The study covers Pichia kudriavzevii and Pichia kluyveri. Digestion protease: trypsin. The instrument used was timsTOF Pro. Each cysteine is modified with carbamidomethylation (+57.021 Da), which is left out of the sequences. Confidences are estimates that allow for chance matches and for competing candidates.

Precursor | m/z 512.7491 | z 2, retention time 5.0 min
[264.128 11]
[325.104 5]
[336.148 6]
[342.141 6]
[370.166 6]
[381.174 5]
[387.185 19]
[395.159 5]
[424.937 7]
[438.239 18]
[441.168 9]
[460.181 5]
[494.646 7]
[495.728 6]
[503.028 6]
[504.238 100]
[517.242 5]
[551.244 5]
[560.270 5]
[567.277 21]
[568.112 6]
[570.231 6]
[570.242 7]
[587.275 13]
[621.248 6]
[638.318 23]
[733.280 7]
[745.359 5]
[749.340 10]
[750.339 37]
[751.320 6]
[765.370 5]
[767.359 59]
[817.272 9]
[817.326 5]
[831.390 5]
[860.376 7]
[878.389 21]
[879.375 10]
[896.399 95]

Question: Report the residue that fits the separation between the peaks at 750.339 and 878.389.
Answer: The peaks are 128.050 apart, matching glutamine (Q) with residue mass 128.059.

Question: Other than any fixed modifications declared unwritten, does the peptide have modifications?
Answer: The answer is no.

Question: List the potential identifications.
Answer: KEEAEYQK (prob. 99%)

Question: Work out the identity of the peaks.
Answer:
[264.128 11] ?
[325.104 5] ?
[336.148 6] ?
[342.141 6] ?
[370.166 6] b3-17
[381.174 5] ?
[387.185 19] b3
[395.159 5] ?
[424.937 7] ?
[438.239 18] y3
[441.168 9] ?
[460.181 5] ?
[494.646 7] ?
[495.728 6] ?
[503.028 6] ?
[504.238 100] prec-17^2
[517.242 5] ?
[551.244 5] ?
[560.270 5] ?
[567.277 21] y4
[568.112 6] ?
[570.231 6] ?
[570.242 7] b5-17
[587.275 13] b5
[621.248 6] ?
[638.318 23] y5
[733.280 7] ?
[745.359 5] ?
[749.340 10] y6-18
[750.339 37] b6
[751.320 6] ?
[765.370 5] ?
[767.359 59] y6
[817.272 9] ?
[817.326 5] ?
[831.390 5] ?
[860.376 7] b7-18
[878.389 21] b7
[879.375 10] y7-17
[896.399 95] y7

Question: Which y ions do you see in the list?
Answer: y3, y4, y5, y6 and y7.

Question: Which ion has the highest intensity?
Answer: That peak, m/z 504.238, is prec-17^2: the whole peptide after loss of ammonia.

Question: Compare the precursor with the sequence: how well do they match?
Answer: Since the calculated m/z is 512.7509, the error works out to -3.6 ppm.